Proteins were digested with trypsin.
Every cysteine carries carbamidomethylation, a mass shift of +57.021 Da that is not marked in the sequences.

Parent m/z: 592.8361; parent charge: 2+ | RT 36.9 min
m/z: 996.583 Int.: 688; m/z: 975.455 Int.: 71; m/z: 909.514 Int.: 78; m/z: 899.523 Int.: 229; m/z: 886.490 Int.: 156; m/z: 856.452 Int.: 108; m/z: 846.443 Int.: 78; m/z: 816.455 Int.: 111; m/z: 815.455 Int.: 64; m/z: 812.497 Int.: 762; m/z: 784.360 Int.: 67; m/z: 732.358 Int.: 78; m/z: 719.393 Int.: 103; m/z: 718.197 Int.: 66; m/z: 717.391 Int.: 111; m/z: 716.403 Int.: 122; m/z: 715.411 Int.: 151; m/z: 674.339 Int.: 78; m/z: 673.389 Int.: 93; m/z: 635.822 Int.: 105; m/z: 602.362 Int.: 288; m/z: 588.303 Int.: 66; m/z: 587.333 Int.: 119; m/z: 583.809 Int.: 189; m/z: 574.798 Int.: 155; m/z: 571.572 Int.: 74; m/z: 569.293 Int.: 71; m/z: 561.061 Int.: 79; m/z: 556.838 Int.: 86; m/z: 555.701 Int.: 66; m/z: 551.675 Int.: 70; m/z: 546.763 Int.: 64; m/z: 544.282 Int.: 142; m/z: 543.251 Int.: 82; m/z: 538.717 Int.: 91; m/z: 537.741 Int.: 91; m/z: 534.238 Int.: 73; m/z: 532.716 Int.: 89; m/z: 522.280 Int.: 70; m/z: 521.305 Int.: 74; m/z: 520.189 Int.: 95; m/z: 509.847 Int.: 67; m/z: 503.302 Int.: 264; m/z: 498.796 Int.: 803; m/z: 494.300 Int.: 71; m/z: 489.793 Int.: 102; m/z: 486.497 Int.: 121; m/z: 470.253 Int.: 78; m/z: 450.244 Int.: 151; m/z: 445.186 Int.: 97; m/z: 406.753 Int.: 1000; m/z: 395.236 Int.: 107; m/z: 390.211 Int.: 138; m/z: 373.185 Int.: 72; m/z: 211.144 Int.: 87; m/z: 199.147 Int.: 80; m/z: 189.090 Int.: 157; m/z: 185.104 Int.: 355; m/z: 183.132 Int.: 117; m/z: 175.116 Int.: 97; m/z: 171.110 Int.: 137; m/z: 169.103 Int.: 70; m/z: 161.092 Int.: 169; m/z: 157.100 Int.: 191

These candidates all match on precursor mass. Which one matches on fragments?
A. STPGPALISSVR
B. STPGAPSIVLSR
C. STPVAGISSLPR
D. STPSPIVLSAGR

Candidate D.

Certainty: 99%
What each peak is: {"161.092": "a2", "175.116": "y1", "189.090": "b2", "211.144": "internal PI", "373.185": "y4-NH3", "390.211": "y4", "406.753": "y8 2+", "489.793": "y10-H2O 2+", "494.300": "internal PSPIV", "498.796": "y10 2+", "503.302": "y5", "602.362": "y6", "812.497": "y8", "899.523": "y9", "996.583": "y10"}